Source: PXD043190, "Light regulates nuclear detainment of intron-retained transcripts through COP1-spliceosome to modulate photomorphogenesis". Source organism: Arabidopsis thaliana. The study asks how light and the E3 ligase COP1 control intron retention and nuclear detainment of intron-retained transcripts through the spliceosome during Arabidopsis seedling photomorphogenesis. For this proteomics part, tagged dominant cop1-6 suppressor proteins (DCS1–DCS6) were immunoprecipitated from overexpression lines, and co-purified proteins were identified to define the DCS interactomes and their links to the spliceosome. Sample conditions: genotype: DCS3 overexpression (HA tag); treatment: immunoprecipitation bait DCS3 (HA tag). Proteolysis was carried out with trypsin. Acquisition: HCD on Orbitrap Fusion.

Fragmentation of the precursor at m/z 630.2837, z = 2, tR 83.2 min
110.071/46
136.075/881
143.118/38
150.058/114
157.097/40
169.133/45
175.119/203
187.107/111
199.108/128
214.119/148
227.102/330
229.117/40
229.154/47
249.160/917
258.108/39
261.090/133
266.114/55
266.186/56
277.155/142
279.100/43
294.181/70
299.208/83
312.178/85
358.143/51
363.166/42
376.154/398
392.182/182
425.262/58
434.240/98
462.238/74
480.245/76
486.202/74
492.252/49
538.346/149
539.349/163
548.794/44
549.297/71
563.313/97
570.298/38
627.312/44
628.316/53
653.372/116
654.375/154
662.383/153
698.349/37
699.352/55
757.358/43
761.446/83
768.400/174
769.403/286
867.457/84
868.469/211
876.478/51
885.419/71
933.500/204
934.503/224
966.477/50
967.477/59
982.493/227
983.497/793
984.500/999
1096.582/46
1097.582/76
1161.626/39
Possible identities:
- EGPPVFEQPEM 90%
PTMs: none; Theoretical neutral mass: 1258.5540 Da; Mass error: -0.9 ppm; Precursor neutral mass: 1258.553 Da; Order taken from the database: E1-V5, E7-Q8
Identified fragments:
mz,ion
150.058,y1
261.090,y2-H2O
266.114,b3-H2O
279.100,y2
358.143,y3-H2O
363.166,b4-H2O
376.154,y3
462.238,b5-H2O
480.245,b5
486.202,y4-H2O
627.312,b6